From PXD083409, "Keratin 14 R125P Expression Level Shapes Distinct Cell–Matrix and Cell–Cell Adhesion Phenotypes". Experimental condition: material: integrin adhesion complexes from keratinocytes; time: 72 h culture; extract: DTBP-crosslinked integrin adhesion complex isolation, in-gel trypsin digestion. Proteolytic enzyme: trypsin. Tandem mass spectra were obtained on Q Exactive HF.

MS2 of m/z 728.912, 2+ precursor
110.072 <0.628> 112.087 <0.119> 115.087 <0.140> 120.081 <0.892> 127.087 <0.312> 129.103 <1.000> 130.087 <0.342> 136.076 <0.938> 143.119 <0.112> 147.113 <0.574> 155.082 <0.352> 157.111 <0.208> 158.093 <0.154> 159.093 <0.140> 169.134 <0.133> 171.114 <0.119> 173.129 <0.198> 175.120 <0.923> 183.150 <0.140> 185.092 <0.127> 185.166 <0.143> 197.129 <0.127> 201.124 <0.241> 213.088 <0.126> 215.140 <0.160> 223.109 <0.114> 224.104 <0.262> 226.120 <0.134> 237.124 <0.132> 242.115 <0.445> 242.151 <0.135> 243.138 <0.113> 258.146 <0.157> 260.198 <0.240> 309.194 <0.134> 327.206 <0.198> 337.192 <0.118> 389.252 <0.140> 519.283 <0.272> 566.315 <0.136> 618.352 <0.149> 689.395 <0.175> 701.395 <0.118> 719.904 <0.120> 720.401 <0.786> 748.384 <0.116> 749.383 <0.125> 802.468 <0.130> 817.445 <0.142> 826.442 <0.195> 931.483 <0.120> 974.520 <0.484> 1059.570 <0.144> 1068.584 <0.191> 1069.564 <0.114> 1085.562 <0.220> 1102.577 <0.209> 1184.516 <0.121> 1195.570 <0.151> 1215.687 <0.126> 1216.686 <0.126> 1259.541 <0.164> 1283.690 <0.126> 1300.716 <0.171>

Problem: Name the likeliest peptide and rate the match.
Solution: RQLLEGELETLR
Chance of being right: 99%
Alternatives: none

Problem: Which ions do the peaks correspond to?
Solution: 175.120 (y1); 389.252 (y3); 817.445 (y7); 1059.570 (y9); 1300.716 (y11); 826.442 (b7); 157.111 (y1-H2O); 158.093 (y1-NH3); 1283.690 (y11-NH3); 719.904 (precursor-H2O²⁺); 720.401 (precursor-NH3²⁺); 112.087 (immonium R-NH3)